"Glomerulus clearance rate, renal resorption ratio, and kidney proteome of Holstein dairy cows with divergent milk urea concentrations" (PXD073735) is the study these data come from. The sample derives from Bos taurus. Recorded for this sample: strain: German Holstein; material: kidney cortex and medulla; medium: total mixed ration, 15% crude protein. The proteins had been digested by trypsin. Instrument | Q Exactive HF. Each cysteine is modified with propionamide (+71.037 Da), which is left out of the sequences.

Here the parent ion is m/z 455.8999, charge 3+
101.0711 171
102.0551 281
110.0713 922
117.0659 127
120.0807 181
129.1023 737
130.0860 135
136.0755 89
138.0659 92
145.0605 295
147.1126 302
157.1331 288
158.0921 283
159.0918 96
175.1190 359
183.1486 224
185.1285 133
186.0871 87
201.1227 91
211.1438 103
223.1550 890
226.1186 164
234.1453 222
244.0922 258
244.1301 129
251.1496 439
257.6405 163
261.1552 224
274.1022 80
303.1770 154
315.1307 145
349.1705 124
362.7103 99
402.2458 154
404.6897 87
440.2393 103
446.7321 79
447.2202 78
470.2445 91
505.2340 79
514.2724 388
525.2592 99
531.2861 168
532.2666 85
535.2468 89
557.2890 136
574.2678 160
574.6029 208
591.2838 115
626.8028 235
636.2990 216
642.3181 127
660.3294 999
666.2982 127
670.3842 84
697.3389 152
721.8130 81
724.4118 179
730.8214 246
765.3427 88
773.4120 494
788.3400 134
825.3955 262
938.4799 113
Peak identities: 101.0711 is immonium Q | 102.0551 is immonium E | 110.0713 is immonium H | 157.1331 is a2 | 158.0921 is y1-17 | 175.1190 is y1 | 185.1285 is b2 | 303.1770 is y2 | 315.1307 is internal ADQ | 349.1705 is y5(2+) | 404.6897 is y6-17(2+) | 440.2393 is y3 | 525.2592 is y8-17(2+) | 532.2666 is b9(2+) | 591.2838 is y9(2+) | 626.8028 is y10(2+) | 697.3389 is y5 | 825.3955 is y6 | 938.4799 is y7
Sequence: IADQIQEQHQR
Match confidence: almost certain
PTMs: none
Molecular formula: C56H92N20O20
Calculated mass: 1364.6797 Da
Bonds covered: 8 of 10
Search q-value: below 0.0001
Protein: Coiled-coil domain containing 186 (CCDC186, F1MFA7)
Residues: 543-553
Organism: Bos taurus
Neutral mass: 1364.678 Da
Probably mixed in: SGETWDSK, charge 2, m/z 455.20; its peaks: 145.0605 is b2 | 147.1126 is y1 | 234.1453 is y2 | 274.1022 is b3 | 535.2468 is y4 | 636.2990 is y5 | 765.3427 is y6